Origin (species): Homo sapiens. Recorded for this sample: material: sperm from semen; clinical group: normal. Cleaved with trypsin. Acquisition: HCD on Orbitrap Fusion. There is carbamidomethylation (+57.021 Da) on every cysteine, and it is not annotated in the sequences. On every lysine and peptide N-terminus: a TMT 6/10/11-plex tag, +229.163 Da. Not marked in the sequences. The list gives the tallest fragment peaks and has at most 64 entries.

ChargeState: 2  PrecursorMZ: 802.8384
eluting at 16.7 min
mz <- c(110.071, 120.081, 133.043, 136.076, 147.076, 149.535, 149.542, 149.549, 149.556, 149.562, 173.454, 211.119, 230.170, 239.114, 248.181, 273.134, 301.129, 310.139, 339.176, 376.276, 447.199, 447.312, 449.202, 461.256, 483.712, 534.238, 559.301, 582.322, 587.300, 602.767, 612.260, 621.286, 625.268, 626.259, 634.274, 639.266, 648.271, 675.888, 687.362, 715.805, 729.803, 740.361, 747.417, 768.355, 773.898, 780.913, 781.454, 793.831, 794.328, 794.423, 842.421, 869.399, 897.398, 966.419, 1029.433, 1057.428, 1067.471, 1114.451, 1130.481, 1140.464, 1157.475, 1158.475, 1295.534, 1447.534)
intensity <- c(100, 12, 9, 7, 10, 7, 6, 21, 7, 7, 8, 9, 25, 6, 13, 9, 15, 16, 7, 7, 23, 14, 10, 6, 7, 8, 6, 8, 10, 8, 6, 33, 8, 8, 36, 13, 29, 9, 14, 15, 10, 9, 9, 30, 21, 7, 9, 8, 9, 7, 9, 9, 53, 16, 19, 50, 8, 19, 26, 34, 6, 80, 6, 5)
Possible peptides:
#1 GSSCFECTHYQ, 0.99
Mods: only the fixed ones | Chemical formula: C64[13C]4H98N17[15N]O23S2 | Calculated monoisotopic mass: 1603.6598 Da | Explained intensity: 65% | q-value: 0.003 | Protein's organism: Homo sapiens | Cleavage: one end was not made by the enzyme | Order not shown by the fragments: G1-S3
Peak identities:
immonium H	110.071
immonium F	120.081
immonium C(cam)	133.043
immonium Y	136.076
y1	147.076
int(TH-CO)	211.119
tag ion	230.170
int(TH)	239.114
int(HY-CO)	273.134
int(HY)	301.129
y2	310.139
y3	447.199
b3	461.256
b4	621.286
b9-H2O(2+)	639.266
b9(2+)	648.271
b10(2+)	729.803
a5	740.361
b5	768.355
p-H2O(2+)	793.831
p-NH3(2+)	794.328
a6	869.399
b6	897.398
a7	1029.433
b7	1057.428
a8	1130.481
b8-H2O	1140.464
b8	1158.475
b9	1295.534